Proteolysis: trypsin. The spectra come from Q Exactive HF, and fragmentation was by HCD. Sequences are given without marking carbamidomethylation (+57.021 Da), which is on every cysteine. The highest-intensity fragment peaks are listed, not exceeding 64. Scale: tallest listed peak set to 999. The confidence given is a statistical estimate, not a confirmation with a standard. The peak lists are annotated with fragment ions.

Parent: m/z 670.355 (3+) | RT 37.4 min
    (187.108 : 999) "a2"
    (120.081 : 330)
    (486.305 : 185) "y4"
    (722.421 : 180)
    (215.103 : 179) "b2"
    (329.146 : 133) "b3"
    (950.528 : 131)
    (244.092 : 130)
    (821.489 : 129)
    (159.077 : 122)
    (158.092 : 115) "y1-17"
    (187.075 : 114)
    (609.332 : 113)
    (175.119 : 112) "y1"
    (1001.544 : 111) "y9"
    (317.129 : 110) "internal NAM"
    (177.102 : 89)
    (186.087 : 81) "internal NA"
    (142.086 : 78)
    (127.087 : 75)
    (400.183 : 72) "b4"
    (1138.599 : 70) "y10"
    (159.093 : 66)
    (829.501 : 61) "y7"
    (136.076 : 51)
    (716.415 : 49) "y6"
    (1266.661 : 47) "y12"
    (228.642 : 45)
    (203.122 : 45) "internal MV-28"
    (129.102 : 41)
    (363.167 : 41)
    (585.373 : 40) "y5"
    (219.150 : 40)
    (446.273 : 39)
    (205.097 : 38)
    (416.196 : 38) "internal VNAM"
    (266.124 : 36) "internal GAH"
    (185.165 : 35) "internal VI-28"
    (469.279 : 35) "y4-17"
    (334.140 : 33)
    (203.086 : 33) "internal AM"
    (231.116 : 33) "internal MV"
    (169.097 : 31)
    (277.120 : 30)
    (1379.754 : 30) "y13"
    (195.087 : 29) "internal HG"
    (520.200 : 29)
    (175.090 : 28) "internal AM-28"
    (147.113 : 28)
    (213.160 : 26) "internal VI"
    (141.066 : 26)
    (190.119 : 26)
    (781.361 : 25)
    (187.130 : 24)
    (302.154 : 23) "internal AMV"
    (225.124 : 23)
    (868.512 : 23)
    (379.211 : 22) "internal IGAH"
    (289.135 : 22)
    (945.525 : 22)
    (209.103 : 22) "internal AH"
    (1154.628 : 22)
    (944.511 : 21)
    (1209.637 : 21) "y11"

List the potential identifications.
DVNAMVIGAHGDLMVPLTR [fairly high]